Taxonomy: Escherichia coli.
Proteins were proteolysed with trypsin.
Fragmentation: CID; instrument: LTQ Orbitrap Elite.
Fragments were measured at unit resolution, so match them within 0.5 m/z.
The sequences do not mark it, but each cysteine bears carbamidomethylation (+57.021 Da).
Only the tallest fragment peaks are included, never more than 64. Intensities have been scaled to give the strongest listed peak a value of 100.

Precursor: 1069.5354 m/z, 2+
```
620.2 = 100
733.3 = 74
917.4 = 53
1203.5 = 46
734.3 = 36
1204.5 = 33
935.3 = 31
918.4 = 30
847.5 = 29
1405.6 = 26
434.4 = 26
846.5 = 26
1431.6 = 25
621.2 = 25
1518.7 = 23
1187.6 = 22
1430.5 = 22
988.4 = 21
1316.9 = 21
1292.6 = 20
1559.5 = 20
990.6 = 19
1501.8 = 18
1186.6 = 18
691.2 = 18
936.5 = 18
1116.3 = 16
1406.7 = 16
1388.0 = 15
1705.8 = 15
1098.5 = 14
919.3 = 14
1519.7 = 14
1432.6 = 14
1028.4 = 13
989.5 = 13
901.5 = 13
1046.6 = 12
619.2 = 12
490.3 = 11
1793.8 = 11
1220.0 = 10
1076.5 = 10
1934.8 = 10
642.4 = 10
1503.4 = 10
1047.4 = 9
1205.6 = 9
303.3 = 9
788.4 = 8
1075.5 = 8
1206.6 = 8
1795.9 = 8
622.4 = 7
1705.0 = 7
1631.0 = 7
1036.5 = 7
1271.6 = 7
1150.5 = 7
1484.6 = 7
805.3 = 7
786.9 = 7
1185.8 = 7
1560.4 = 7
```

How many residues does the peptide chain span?
The peptide is 20 residues long.

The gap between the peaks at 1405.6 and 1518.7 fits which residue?
Measured gap 113.1 versus residue mass 113.1: a match to leucine or isoleucine (L/I).

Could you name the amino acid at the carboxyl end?
K = lysine.

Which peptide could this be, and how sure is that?
NETYAENLQSAAIIGEMVGK
Assignment confidence: 0.99
Close rivals: none

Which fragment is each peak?
303.3 = y3, 490.3 = b4-H2O, 620.2 = y6, 621.2 = y6+i, 691.2 = b6-NH3, 733.3 = y7, 734.3 = y7+i, 805.3 = b7-NH3, 846.5 = y8, 917.4 = y9, 935.3 = b8, 936.5 = b8+i, 988.4 = y10, 989.5 = y10+i, 1075.5 = y11, 1150.5 = b10, 1185.8 = y12-H2O, 1203.5 = y12, 1204.5 = y12+i, 1292.6 = b12, 1405.6 = b13, 1406.7 = b13+i, 1430.5 = y14, 1518.7 = b14, 1519.7 = b14+i, 1559.5 = y15, 1560.4 = y15+i, 1631.0 = y16, 1705.0 = b16, 1793.8 = y17, 1934.8 = b18

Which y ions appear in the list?
y3, y6, y7, y8, y9, y10, y11, y12, y14, y15, y16 and y17.